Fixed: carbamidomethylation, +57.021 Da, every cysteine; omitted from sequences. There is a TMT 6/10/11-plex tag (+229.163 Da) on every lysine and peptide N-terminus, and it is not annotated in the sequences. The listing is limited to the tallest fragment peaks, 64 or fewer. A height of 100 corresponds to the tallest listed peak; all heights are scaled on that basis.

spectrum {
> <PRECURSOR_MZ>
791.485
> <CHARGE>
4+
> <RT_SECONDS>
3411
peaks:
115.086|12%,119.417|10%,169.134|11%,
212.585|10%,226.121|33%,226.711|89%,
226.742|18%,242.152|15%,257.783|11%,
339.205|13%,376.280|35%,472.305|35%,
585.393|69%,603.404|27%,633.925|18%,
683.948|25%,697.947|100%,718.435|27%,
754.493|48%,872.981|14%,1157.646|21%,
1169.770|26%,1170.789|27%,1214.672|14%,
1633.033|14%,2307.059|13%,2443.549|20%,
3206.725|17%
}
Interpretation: KLQDILPQIISQLGPDNLDNLK
Conf.: 90%
Mods: only the fixed ones | Molecular formula: C134[13C]12H247N32[15N]3O41 | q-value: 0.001 | Precursor neutral mass: 3161.911 Da
Fragment ions: y1 +K at 376.280, y3 +NL at 603.404, y4 +D at 718.435, y8 at 1157.646, y9 +G at 1214.672, b4++ at 472.305, b6 +IL at 1169.770, b6++ at 585.393, b7++ +P at 633.925, b8++ +Q at 697.947, b9++ +I at 754.493, int. PQ at 226.121, int. LQ at 242.152, int. LPQ at 339.205, b6 isotope at 1170.789

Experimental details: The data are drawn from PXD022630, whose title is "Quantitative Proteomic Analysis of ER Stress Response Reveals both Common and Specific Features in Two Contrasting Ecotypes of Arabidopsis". Biological source: Arabidopsis thaliana. The sample: material: whole seedlings. Protease: trypsin. Spectra were recorded on Q Exactive using HCD fragmentation.